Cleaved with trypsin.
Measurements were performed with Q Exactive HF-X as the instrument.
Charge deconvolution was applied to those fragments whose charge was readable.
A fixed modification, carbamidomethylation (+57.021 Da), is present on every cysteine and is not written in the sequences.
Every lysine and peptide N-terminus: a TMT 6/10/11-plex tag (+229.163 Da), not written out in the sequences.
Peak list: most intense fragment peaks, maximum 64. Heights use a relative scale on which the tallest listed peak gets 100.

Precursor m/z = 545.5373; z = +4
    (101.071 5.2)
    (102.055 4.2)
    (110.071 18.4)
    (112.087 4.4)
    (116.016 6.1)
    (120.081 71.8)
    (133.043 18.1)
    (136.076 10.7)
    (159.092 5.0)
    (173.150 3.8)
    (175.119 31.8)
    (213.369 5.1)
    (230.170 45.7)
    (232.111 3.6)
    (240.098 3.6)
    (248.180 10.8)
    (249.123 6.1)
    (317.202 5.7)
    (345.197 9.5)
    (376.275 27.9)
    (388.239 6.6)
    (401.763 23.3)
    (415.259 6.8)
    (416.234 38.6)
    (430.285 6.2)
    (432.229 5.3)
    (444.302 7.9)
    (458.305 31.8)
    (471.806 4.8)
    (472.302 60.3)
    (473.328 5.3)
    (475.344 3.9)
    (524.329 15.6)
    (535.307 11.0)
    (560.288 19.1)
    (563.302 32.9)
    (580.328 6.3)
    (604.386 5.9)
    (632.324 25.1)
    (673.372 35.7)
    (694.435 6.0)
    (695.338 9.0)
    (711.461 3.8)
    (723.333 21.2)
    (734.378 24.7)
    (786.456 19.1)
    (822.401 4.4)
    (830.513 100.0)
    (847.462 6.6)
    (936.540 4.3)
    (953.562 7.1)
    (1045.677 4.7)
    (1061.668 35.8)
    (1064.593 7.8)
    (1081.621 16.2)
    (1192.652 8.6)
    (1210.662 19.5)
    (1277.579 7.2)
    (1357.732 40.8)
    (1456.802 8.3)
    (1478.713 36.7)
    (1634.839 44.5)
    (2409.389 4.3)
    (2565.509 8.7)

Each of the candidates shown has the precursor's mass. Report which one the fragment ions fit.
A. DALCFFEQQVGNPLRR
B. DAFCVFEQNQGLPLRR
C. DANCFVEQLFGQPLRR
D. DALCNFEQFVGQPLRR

Candidate B.

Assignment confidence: very strong, 99%
Assignments:
mz,ion
175.119,y1
444.302,y3
711.461,y6
953.562,y8
1081.621,y9
1210.662,y10
1357.732,y11
1456.802,y12
345.197,b1
416.234,b2
563.302,b3
723.333,b4
822.401,b5
524.329,y4-NH3
694.435,y6-NH3
936.540,y8-NH3
1064.593,y9-NH3
1192.652,y10-H2O
317.202,a1
388.239,a2
535.307,a3
695.338,a4
101.071,Q immonium
102.055,E immonium
112.087,R-NH3 immonium
120.081,F immonium
133.043,C(cam) immonium
230.170,cleaved tag